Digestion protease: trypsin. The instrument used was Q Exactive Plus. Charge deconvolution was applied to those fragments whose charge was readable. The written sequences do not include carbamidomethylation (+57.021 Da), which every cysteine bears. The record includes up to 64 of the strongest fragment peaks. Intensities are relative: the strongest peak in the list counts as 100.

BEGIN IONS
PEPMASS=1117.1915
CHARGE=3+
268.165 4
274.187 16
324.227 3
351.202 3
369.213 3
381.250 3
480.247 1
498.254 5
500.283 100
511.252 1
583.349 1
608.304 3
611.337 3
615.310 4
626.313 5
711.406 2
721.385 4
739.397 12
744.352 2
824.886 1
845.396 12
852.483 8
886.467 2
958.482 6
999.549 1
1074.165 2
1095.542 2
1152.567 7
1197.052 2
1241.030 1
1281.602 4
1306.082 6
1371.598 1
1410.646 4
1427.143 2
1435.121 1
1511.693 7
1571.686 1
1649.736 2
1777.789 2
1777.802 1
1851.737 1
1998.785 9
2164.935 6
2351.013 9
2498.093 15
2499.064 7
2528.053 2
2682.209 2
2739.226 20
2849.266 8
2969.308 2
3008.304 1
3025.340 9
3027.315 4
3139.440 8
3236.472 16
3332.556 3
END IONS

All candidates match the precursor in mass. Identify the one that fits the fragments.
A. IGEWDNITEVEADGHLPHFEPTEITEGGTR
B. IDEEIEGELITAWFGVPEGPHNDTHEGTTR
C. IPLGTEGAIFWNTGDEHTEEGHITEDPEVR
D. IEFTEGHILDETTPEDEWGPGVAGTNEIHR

Answer: C (IPLGTEGAIFWNTGDEHTEEGHITEDPEVR).

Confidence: 99%
Labelled peaks: y4 = 500.283, y24 = 2739.226, y29 = 3236.472, y2 = 274.187, y21 = 2498.093, y7 = 845.396, b8 = 739.397, y20 = 2351.013, b9 = 852.483, y28 = 3139.440, y13 = 1511.693, y10 = 1152.567, y8 = 958.482, y22(2+) = 1306.082, y19 = 2164.935, int(PLGTE) = 498.254, int(PLG) = 268.165, y12 = 1410.646, y5 = 615.310, y11 = 1281.602, b8-18 = 721.385, int(PLGT) = 369.213, b3 = 324.227, b6 = 611.337, b4 = 381.250, y23 = 2682.209, a8 = 711.406, y26 = 2969.308, y9 = 1095.542, y6 = 744.352, y21-17(2+) = 1241.030, y15 = 1777.802, b10 = 999.549, y14(2+) = 824.886, y27-18 = 3008.304